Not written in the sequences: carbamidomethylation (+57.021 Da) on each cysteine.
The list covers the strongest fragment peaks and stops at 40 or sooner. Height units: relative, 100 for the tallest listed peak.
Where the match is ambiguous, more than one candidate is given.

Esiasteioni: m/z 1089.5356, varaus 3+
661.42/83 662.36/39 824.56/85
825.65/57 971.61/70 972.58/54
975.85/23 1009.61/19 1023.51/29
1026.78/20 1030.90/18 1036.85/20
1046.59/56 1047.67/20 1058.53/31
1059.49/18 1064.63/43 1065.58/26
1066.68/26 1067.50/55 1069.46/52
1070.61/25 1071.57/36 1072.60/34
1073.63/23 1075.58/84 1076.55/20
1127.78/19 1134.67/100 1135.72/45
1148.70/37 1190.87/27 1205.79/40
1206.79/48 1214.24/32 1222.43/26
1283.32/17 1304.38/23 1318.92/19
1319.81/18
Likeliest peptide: EGIHAQQK(+43.01)EPM(+15.99)IGVNQELAYFYPELFR
Estimated confidence: about even
Measured neutral mass: 3265.585 Da
Interpreted peaks:
m/z 661.42: y5
m/z 662.36: y5 isotope
m/z 824.56: y6
m/z 825.65: y6 isotope
m/z 971.61: y7
m/z 972.58: y7 isotope
m/z 1046.59: b9-H2O or y26^3+
m/z 1064.63: b9
m/z 1065.58: b9 isotope
m/z 1067.50: b19^2+
m/z 1134.67: y8
m/z 1135.72: y8 isotope
m/z 1148.70: b20^2+
m/z 1205.79: y9
m/z 1222.43: b21^2+
m/z 1318.92: y10
m/z 1319.81: y10 isotope

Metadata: The sample was obtained from Homo sapiens. Streptavidin pull-down of SBP-IFITM1 or empty SBP vector from SILAC-labelled SiHa cells; light and heavy eluates mixed; FASP trypsin digestion; C18 desalting; nano-LC C18 (50 cm) Orbitrap Elite Top20 DDA. The sample: strain: SiHa; material: cell lysate streptavidin pull-down eluate; time: 48 h after transfection; extract: streptavidin affinity purification; silac mix: SBP-IFITM1 pull-down vs SBP-empty vector pull-down. The proteins were cleaved with trypsin. Peptides were fragmented with CID and the spectra were recorded on LTQ Orbitrap Elite. MS2 resolution: low (0.5 m/z tolerance).